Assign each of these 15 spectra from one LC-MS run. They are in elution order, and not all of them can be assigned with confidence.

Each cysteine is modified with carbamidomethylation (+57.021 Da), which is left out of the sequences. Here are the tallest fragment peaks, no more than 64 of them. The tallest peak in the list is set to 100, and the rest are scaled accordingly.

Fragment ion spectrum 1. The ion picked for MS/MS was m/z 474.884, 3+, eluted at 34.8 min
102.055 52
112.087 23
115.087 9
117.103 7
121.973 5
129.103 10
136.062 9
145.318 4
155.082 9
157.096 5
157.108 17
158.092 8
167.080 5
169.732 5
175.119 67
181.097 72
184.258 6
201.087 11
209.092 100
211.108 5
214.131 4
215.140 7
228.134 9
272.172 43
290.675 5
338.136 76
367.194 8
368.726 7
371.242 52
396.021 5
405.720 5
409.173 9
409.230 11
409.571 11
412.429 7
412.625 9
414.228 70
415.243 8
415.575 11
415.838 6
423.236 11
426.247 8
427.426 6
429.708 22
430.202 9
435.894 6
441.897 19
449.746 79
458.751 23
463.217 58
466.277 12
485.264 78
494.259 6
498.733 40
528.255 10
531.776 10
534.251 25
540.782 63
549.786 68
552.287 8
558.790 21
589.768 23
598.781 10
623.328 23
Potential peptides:
#1 EPEAASSRGS[Phospho]PVR (prob. 65%)
#2 EPEAAS[Phospho]SRGSPVR (prob. 20%)
#3 EPEAASS[Phospho]RGSPVR (prob. 15%)
Protein match: Ubiquitin carboxyl-terminal hydrolase 39 (USP39, Q53GS9)
Peak labels, taking the likeliest candidate: 102.055 a1, 112.087 R-NH3 immonium, 157.108 y1-H2O, 158.092 y1-NH3, 175.119 y1, 201.087 EA internal, 209.092 b2-H2O, 214.131 RG internal, 338.136 b3-H2O, 371.242 y3, 409.173 b4-H2O, 414.228 y8-H3PO4++, 449.746 y9-H3PO4++, 463.217 y8++, 485.264 y10-H3PO4++, 498.733 y9++, 534.251 y10++, 549.786 y11-H3PO4++, 589.768 y11-H2O++, 598.781 y11++

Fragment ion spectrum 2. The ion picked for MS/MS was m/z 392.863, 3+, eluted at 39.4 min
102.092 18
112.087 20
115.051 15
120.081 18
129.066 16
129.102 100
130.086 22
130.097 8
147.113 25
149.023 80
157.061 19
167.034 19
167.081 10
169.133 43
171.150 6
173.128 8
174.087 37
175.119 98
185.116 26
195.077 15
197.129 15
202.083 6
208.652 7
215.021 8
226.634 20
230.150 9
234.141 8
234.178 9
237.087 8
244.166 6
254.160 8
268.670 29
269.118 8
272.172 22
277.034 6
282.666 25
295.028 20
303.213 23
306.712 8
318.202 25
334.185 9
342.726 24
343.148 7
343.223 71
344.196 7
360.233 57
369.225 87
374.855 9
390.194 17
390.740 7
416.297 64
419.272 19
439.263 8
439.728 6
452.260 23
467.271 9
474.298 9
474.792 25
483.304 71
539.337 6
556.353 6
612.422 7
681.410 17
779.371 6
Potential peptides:
#1 NSPVTKT[Phospho]PPR (prob. 98%)
Calculated mass: 1175.5700 Da
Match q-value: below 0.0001
Protein match: Eukaryotic translation initiation factor 4E-binding protein 1 (EIF4EBP1, Q13541)
Peak labels: 112.087 R-NH3 immonium, 174.087 a2, 175.119 y1, 185.116 y3++, 202.083 b2, 226.634 y4-H3PO4++, 254.160 y2-H2O, 272.172 y2, 369.225 y3, 390.194 y6++, 390.740 y7-H3PO4++, 439.263 y8-H3PO4++, 439.728 y7++, 452.260 y4-H3PO4, 681.410 y6-H3PO4

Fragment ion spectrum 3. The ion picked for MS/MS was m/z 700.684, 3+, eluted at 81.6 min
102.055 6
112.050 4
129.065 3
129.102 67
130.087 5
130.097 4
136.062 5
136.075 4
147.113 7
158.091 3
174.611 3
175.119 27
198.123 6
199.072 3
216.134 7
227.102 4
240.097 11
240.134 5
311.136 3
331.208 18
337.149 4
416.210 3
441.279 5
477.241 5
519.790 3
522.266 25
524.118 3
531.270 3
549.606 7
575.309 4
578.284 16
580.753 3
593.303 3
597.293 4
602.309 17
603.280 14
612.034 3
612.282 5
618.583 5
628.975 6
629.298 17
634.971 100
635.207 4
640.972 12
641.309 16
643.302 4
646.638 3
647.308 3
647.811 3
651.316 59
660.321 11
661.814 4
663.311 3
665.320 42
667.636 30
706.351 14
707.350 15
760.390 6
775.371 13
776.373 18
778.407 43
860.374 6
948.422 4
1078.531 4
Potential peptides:
#1 KKTTPT[Phospho]PSTNSVLSTSTNR (prob. 35%)
#2 KKTT[Phospho]PTPSTNSVLSTSTNR (prob. 30%)
#3 KKTTPTPS[Phospho]TNSVLSTSTNR (prob. 15%)
#4 KKT[Phospho]TPTPSTNSVLSTSTNR (prob. 10%)
Protein match: Serine/threonine-protein kinase MARK2 (MARK2, Q7KZI7)
Peak labels, taking the likeliest candidate: 129.102 b2++, 158.091 y1-NH3, 175.119 y1, 441.279 b4-H2O, 477.241 y4, 519.790 b10-H3PO4++, 531.270 y10-NH3++, 578.284 y5, 603.280 b11-H2O++, 612.282 b11++, 647.308 y6-H2O, 661.814 b12++, 665.320 y6, 760.390 y7-H2O, 778.407 y7, 1078.531 y10

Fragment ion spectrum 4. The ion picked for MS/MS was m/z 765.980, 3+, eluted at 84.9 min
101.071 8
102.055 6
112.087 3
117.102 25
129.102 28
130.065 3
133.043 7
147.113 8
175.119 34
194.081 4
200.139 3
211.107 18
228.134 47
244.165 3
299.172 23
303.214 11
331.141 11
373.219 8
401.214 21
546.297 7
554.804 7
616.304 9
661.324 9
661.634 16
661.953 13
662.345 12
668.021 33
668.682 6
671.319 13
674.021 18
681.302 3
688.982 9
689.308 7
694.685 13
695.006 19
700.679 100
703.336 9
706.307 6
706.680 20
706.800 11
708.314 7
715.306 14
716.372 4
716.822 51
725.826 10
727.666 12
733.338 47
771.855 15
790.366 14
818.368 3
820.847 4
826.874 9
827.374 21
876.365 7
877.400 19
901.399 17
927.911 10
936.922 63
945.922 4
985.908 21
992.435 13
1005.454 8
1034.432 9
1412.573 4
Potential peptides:
#1 VQAMQIS[Phospho]S[Phospho]EKEEDDNEKR (prob. 90%)
Calculated mass: 2294.9127 Da
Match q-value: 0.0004
Protein match: Protein CDV3 homolog (CDV3, Q9UKY7)
Peak labels: 101.071 Q immonium, 102.055 E immonium, 112.087 R-NH3 immonium, 175.119 y1, 200.139 a2, 211.107 b2-NH3, 228.134 b2, 299.172 b3, 303.214 y2, 546.297 y4, 661.324 y5, 820.847 y13-H3PO4++, 985.908 y16-H3PO4++, 1034.432 y8

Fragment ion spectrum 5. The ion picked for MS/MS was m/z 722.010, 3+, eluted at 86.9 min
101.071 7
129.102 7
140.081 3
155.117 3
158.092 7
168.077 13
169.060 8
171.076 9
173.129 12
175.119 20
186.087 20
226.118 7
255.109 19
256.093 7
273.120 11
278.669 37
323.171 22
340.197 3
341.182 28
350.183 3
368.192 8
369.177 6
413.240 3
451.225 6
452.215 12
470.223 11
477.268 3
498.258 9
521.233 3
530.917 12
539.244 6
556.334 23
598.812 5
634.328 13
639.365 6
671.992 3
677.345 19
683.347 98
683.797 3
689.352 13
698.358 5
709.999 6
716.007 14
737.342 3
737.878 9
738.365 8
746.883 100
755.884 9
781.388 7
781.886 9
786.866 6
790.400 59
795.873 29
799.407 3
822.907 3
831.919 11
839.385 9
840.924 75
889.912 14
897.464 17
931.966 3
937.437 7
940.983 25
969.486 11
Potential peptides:
#1 QGSITSPQANEQSVT[Phospho]PQRR (prob. 85%)
#2 QGSITSPQANEQS[Phospho]VTPQRR (prob. 10%)
Calculated mass: 2163.0070 Da
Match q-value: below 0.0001
Protein match: Serine/arginine repetitive matrix protein 2 (SRRM2, Q9UQ35)
Peak labels, taking the likeliest candidate: 101.071 a1, 158.092 a2, 168.077 b2-H2O, 169.060 b2-NH3, 175.119 y1, 186.087 b2, 226.118 PQ internal, 255.109 b3-H2O, 256.093 b3-NH3, 273.120 b3, 278.669 y4++, 368.192 b4-H2O, 369.177 y5++, 413.240 y7-H3PO4++, 470.223 b5-NH3, 477.268 y8-H3PO4++, 556.334 y4, 598.812 y10-H3PO4++, 634.328 y11-H3PO4++, 639.365 y5-H3PO4, 689.352 prec-H3PO4+++, 698.358 y12-H3PO4++, 716.007 prec-H2O+++, 737.342 y5, 746.883 y13-H3PO4++, 781.388 b8-H2O, 786.866 y13-H2O++, 790.400 y14-H3PO4++, 795.873 y13++, 839.385 y14++, 840.924 y15-H3PO4++, 889.912 y15++, 897.464 y16-H3PO4++, 940.983 y17-H3PO4++, 969.486 y18-H3PO4++

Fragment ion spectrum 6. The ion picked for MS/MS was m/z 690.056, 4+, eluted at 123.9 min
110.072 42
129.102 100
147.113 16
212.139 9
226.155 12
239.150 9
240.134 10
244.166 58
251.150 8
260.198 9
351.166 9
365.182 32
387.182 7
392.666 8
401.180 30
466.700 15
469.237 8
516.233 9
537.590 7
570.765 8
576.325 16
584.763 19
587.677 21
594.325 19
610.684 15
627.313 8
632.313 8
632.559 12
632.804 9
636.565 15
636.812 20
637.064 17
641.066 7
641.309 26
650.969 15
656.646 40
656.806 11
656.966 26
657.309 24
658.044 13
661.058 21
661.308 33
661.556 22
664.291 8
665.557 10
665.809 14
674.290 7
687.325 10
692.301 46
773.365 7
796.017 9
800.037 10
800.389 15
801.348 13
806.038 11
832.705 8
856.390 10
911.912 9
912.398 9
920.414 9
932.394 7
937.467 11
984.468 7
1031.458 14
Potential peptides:
#1 KQDEYHMVHLVCTS[Phospho]RTPPSS[Phospho]PK (prob. 35%)
#2 KQDEYHMVHLVCT[Phospho]SRTPPSS[Phospho]PK (prob. 20%)
#3 KQDEYHMVHLVCTSRT[Phospho]PPSS[Phospho]PK (prob. 15%)
#4 KQDEYHMVHLVCTS[Phospho]RTPPS[Phospho]SPK (prob. 5%)
Peak labels, taking the likeliest candidate: 110.072 H immonium, 129.102 y1-H2O, 147.113 y1, 226.155 y2-H2O, 239.150 b2-H2O, 240.134 b2-NH3, 244.166 y2, 392.666 b6-NH3++, 401.180 b6++, 466.700 b7++, 516.233 b8++, 584.763 b9++, 594.325 y6-H3PO4, 641.309 b10++, 664.291 b5, 665.557 prec-H3PO4++++, 665.809 prec-H3PO4++++ 13C, 674.290 y6-H2O, 692.301 y6, 796.017 y19+++, 801.348 b6, 932.394 b7, 984.468 b16-H3PO4++, 1031.458 b8

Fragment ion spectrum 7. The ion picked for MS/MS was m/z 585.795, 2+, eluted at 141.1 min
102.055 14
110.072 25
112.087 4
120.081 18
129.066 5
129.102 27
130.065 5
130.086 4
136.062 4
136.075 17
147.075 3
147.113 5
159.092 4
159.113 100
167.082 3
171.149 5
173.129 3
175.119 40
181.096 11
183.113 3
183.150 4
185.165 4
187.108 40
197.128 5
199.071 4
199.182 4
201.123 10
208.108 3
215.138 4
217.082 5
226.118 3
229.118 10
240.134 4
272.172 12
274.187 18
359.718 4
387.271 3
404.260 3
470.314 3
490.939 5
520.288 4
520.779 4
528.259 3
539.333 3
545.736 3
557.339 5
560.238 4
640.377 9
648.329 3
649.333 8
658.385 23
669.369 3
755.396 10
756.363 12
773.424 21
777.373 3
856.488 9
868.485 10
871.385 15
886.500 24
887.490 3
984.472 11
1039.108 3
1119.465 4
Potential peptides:
#1 SVIDTS[Phospho]TIVR (prob. 50%)
#2 SVIDTST[Phospho]IVR (prob. 40%)
#3 SVIDT[Phospho]STIVR (prob. 10%)
Protein match: Striatin (STRN, O43815)
Peak labels, taking the likeliest candidate: 112.087 R-NH3 immonium, 159.113 a2, 175.119 y1, 187.108 b2, 197.128 TI-H2O internal, 199.071 DT-H2O internal, 201.123 ID-CO internal, 215.138 TI internal, 217.082 DT internal, 229.118 ID internal, 274.187 y2, 387.271 y3, 470.314 y4-H2O, 557.339 y5-H3PO4, 658.385 y6-H3PO4, 756.363 y6, 773.424 y7-H3PO4, 871.385 y7, 886.500 y8-H3PO4, 984.472 y8

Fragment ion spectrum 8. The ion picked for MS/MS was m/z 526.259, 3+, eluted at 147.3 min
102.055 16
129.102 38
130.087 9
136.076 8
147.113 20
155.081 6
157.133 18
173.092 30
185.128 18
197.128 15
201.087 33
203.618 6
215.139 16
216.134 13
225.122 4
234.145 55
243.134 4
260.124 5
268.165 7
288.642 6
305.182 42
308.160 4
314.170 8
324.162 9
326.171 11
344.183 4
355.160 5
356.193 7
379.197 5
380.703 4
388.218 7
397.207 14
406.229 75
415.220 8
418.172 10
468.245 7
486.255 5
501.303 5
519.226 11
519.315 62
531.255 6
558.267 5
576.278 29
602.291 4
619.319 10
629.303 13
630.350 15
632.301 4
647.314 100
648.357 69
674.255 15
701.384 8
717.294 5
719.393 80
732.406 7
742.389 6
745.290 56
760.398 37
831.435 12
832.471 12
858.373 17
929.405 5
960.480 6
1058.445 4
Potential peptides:
#1 KTGS[Phospho]YGALAEITASK (prob. 65%)
#2 KT[Phospho]GSYGALAEITASK (prob. 30%)
Protein match: Protein phosphatase 1 regulatory subunit 12A (PPP1R12A, O14974)
Peak labels, taking the likeliest candidate: 102.055 E immonium, 129.102 y1-H2O, 130.087 y1-NH3, 136.076 Y immonium, 147.113 y1, 155.081 TA-H2O internal, 157.133 AL-CO internal, 173.092 TA internal, 185.128 AL internal, 197.128 IT-H2O internal, 201.087 AE internal, 203.618 y4++, 215.139 IT internal, 216.134 y2-H2O, 225.122 EI-H2O internal, 234.145 y2, 243.134 EI internal, 260.124 TAS internal, 288.642 b6-H3PO4++, 305.182 y3, 314.170 LAE internal, 324.162 b7-H3PO4++, 326.171 EIT-H2O internal, 344.183 EIT internal, 356.193 b4-H3PO4, 380.703 b8-H3PO4++, 388.218 y4-H2O, 406.229 y4, 415.220 AEIT internal, 501.303 y5-H2O, 519.315 y5, 576.278 b6-H3PO4, 630.350 y6-H2O, 647.314 b7-H3PO4, 648.357 y6, 674.255 b6, 701.384 y7-H2O, 717.294 a7, 719.393 y7, 745.290 b7, 760.398 b8-H3PO4, 831.435 b9-H3PO4, 832.471 y8, 858.373 b8, 929.405 b9, 960.480 b10-H3PO4, 1058.445 b10

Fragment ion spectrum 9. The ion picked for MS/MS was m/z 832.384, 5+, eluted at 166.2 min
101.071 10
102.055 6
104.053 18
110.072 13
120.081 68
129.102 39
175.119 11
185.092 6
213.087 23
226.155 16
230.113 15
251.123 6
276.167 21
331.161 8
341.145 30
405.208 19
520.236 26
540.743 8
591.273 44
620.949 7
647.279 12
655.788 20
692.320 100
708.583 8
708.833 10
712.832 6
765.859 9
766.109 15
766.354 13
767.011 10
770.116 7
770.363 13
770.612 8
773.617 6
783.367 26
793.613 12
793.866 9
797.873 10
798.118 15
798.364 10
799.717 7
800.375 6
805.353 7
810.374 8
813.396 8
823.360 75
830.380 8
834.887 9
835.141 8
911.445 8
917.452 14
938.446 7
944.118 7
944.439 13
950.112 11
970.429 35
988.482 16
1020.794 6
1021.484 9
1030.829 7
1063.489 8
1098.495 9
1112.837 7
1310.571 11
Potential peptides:
#1 KPS[Phospho]GLNGEASKSQEMVHLVNKESSETPDQFMTADETR (prob. 40%)
#2 KPSGLNGEAS[Phospho]KSQEMVHLVNKESSETPDQFMTADETR (prob. 25%)
#3 KPSGLNGEASKS[Phospho]QEMVHLVNKESSETPDQFMTADETR (prob. 15%)
Peak labels, taking the likeliest candidate: 101.071 Q immonium, 102.055 E immonium, 104.053 M immonium, 110.072 H immonium, 120.081 F immonium, 175.119 y1, 185.092 PD-CO internal, 213.087 PD internal, 226.155 b2, 276.167 y2, 341.145 PDQ internal, 405.208 y3, 520.236 y4, 540.743 y9-H2O++, 591.273 y5, 620.949 b17+++, 647.279 y11-NH3++, 655.788 y11++, 692.320 y6, 805.353 y7-H2O, 813.396 b16-H3PO4++, 823.360 y7, 950.112 b26+++, 970.429 y8, 1020.794 b28+++, 1063.489 b29+++, 1098.495 y9, 1310.571 y11

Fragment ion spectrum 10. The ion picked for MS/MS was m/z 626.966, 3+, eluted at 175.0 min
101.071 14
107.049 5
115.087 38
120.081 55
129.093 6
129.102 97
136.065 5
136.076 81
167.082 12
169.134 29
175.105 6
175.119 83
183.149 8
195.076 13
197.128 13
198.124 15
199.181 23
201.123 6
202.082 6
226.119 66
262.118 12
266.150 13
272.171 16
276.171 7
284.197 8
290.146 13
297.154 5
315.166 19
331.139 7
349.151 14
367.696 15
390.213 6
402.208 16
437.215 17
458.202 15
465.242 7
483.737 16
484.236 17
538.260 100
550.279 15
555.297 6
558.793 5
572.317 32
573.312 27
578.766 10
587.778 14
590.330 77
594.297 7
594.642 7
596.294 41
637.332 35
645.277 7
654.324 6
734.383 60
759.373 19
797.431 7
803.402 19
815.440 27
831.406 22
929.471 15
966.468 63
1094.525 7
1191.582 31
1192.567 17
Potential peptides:
#1 KFNSLPQYS[Phospho]PVTFDR (prob. 99%)
Calculated mass: 1877.8713 Da
Protein match: HMG box transcription factor BBX (BBX, Q8WY36)
Peak labels: 101.071 Q immonium, 120.081 F immonium, 136.076 Y immonium, 169.134 PV-CO internal, 175.119 y1, 197.128 PV internal, 198.124 PQ-CO internal, 201.123 SL internal, 202.082 NS internal, 226.119 PQ internal, 262.118 FN internal, 276.171 b2, 290.146 y2, 297.154 NSL-H2O internal, 315.166 NSL internal, 331.139 FNS-H2O internal, 349.151 FNS internal, 367.696 y6++, 390.213 b3, 402.208 y7-H3PO4++, 437.215 y3, 483.737 y8-H3PO4++, 484.236 y8-H3PO4++ 13C, 538.260 y4, 572.317 b5-H2O, 590.330 b5, 596.294 y10-H3PO4++, 637.332 y5, 645.277 y10++, 734.383 y6, 797.431 b7-H2O, 803.402 y7-H3PO4, 815.440 b7, 966.468 y8-H3PO4, 1094.525 y9-H3PO4, 1191.582 y10-H3PO4

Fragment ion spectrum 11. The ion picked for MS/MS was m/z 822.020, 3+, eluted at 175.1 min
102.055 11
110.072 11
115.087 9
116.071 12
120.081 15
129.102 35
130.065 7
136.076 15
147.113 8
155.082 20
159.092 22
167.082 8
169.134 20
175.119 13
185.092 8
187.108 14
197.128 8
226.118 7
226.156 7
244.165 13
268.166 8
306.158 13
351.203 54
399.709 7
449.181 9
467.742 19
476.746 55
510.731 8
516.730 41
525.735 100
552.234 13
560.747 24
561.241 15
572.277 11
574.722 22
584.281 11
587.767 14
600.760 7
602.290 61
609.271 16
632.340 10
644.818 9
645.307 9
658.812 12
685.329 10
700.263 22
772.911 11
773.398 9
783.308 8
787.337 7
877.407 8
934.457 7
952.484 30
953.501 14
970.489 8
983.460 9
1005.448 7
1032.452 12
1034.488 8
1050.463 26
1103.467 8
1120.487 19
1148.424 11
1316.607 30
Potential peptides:
#1 WFKDHYQDPVPGIT[Phospho]PSSSS[Phospho]R (prob. 25%)
#2 WFKDHYQDPVPGIT[Phospho]PS[Phospho]SSSR (prob. 25%)
#3 WFKDHYQDPVPGIT[Phospho]PSS[Phospho]SSR (prob. 20%)
#4 WFKDHYQDPVPGIT[Phospho]PSSS[Phospho]SR (prob. 20%)
Protein match: Transcription elongation factor SPT6 (SUPT6H, Q7KZ85)
Peak labels, taking the likeliest candidate: 110.072 H immonium, 120.081 F immonium, 136.076 Y immonium, 155.082 PG internal, 159.092 W immonium, 167.082 PS-H2O internal, 169.134 PV-CO internal, 175.119 y1, 185.092 PS internal, 197.128 PV internal, 268.166 PGI internal, 306.158 a2, 351.203 PVPG internal, 449.181 PGIT[Phospho] internal, 525.735 y10-H3PO4++, 552.234 b8-NH3++, 560.747 b8++, 574.722 y10++, 600.760 b9-NH3++, 602.290 y6-H3PO4, 609.271 b9++, 658.812 b10++, 700.263 y6, 783.308 y7-H3PO4, 877.407 b6, 1005.448 b7, 1050.463 y10-H3PO4, 1103.467 b8-NH3, 1120.487 b8, 1148.424 y10, 1316.607 b10

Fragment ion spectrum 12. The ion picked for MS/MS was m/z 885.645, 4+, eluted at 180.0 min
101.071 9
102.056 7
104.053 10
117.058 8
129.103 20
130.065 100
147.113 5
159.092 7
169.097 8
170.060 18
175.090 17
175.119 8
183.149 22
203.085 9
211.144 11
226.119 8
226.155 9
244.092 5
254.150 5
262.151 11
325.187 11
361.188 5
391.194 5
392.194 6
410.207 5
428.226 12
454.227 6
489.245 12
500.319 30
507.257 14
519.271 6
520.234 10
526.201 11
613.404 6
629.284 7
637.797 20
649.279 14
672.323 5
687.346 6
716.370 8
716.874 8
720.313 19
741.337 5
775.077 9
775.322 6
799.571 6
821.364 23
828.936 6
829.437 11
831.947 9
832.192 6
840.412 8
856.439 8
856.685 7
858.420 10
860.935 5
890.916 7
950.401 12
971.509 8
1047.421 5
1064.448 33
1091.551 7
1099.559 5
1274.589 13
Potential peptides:
#1 APVSSTESVIQS[Phospho]NT[Phospho]PTPPPSQPLNETAEEESR (prob. 55%)
#2 APVSSTESVIQSNT[Phospho]PT[Phospho]PPPSQPLNETAEEESR (prob. 25%)
#3 APVSSTESVIQSNTPT[Phospho]PPPS[Phospho]QPLNETAEEESR (prob. 10%)
#4 APVSSTESVIQS[Phospho]NTPT[Phospho]PPPSQPLNETAEEESR (prob. 5%)
Protein match: Echinoderm microtubule-associated protein-like 4 (EML4, Q9HC35)
Peak labels, taking the likeliest candidate: 101.071 Q immonium, 102.056 E immonium, 169.097 b2, 175.119 y1, 262.151 y2, 325.187 PLN internal, 391.194 y3, 410.207 PPSQ internal, 454.227 PLNE internal, 507.257 PPPSQ internal, 520.234 y4, 629.284 y11-NH3++, 637.797 y11++, 649.279 y5, 672.323 b7, 720.313 y6, 741.337 b8-H2O, 821.364 y7, 840.412 b9-H2O, 858.420 b9, 890.916 y16++, 950.401 y8, 971.509 b10, 1047.421 y9-NH3, 1064.448 y9, 1099.559 b11, 1274.589 y11

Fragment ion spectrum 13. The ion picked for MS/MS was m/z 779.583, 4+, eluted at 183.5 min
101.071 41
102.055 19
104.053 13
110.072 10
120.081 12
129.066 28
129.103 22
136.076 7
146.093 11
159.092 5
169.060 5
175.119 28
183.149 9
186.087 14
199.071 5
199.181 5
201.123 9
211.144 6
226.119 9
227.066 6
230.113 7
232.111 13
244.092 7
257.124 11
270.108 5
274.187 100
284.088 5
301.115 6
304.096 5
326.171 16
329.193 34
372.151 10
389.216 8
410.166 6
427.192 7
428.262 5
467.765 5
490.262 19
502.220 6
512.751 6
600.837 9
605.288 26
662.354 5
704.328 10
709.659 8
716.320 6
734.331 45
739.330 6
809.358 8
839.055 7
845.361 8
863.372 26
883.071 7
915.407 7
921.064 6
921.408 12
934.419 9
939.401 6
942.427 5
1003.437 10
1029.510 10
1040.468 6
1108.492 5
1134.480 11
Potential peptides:
#1 AGQDMGLEHGFEKPLDSAMS[Phospho]AEEDTDVR (prob. 98%)
Calculated mass: 3114.2948 Da
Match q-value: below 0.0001
Protein match: M-phase phosphoprotein 8 (MPHOSPH8, Q99549)
Peak labels: 101.071 a2, 102.055 E immonium, 104.053 M immonium, 110.072 H immonium, 120.081 F immonium, 129.066 b2, 175.119 y1, 183.149 PL-CO internal, 186.087 GQ internal, 211.144 PL internal, 244.092 QD internal, 257.124 b3, 274.187 y2, 301.115 GQD internal, 304.096 DMG internal, 326.171 PLD internal, 372.151 b4, 389.216 y3, 490.262 y4, 502.220 y9-H3PO4++, 605.288 y5, 716.320 y6-H2O, 734.331 y6, 809.358 y15-H3PO4++, 845.361 y7-H2O, 863.372 y7, 934.419 y8, 939.401 b9, 942.427 b18++, 1003.437 y9-H3PO4, 1108.492 y20-H3PO4++, 1134.480 y10-H3PO4

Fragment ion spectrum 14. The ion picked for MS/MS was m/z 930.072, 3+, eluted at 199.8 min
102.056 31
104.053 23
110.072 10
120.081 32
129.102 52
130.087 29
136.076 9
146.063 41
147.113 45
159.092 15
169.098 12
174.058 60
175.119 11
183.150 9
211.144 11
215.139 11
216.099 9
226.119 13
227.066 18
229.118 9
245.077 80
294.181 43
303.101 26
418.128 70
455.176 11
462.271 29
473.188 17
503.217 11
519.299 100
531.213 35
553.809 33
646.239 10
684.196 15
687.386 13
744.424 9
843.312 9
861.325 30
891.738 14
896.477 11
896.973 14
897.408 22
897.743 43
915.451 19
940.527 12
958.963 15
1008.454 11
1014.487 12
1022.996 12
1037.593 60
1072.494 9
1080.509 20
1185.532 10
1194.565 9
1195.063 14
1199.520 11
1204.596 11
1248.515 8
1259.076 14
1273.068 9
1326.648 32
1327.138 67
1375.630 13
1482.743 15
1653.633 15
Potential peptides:
#1 MEDLDQS[Phospho]PLVSSSDS[Phospho]PPRPQPAFK (prob. 85%)
Calculated mass: 2787.1864 Da
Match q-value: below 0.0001
Protein match: Reticulon-4 (RTN4, Q9NQC3)
Peak labels: 102.056 E immonium, 104.053 M immonium, 120.081 F immonium, 129.102 y1-H2O, 130.087 y1-NH3, 147.113 y1, 294.181 y2, 462.271 y4, 473.188 EDLD internal, 519.299 y9++, 553.809 y10-H3PO4++, 687.386 y6, 896.477 y17-H3PO4++, 896.973 y17-H3PO4++ 13C, 897.408 prec-H3PO4+++, 897.743 prec-H3PO4+++ 13C, 940.527 y8, 1037.593 y9, 1204.596 y10, 1482.743 y14-H3PO4, 1653.633 b15-H3PO4

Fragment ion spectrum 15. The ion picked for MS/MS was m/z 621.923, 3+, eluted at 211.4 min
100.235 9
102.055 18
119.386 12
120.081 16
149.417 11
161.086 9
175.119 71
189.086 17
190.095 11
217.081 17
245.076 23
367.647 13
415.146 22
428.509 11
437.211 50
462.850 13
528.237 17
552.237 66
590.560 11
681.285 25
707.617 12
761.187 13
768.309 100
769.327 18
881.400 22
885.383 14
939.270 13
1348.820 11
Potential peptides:
#1 SES[Phospho]ELIDELSEDFDR (prob. 90%)
#2 S[Phospho]ESELIDELSEDFDR (prob. 5%)
Calculated mass: 1862.7459 Da
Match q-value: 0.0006
Protein match: Calpastatin (CAST, P20810)
Peak labels, taking the likeliest candidate: 102.055 E immonium, 120.081 F immonium, 175.119 y1, 189.086 a2, 217.081 b2, 245.076 DE internal, 415.146 b4-H3PO4, 437.211 y3, 528.237 b5-H3PO4, 552.237 y4, 681.285 y5, 768.309 y6, 881.400 y7, 885.383 b8-H3PO4

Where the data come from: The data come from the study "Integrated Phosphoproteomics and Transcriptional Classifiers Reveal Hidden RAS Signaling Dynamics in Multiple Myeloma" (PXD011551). Organism(s): Homo sapiens. Sample conditions: health: multiple myeloma; strain: MM.1S; extract: phosphopeptide enrichment (Fe3+-IMAC). Proteolysis was carried out with trypsin. Fragment spectra were generated by HCD and measured on Q Exactive Plus.